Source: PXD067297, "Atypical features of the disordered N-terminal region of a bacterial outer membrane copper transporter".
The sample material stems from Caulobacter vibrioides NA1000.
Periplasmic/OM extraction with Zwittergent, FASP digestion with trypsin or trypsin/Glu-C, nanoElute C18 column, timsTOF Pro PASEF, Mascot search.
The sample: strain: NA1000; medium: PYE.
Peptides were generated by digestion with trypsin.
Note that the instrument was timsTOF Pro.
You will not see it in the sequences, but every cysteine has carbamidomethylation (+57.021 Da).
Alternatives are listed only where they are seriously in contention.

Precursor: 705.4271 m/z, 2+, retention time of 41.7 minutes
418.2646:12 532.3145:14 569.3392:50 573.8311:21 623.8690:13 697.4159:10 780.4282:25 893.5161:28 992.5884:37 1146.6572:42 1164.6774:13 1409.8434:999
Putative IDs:
1. RADLIPNLVATVK, probability 99%
Molecular formula: C63H112N18O18
Calculated monoisotopic mass: 1408.8402 Da
Error: -0.4 ppm
Cleavages seen: 6 of 12
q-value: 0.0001
Precursor neutral mass: 1408.840 Da
Order not shown by the fragments: R1-I5, P6-N7, V12-K13
Interpreted peaks: y4 = 418.2646, b10(2+) = 532.3145, b5 = 569.3392, b11-H2O(2+) = 573.8311, b7 = 780.4282, b8 = 893.5161, b9 = 992.5884, b11-H2O = 1146.6572, b11 = 1164.6774, precursor = 1409.8434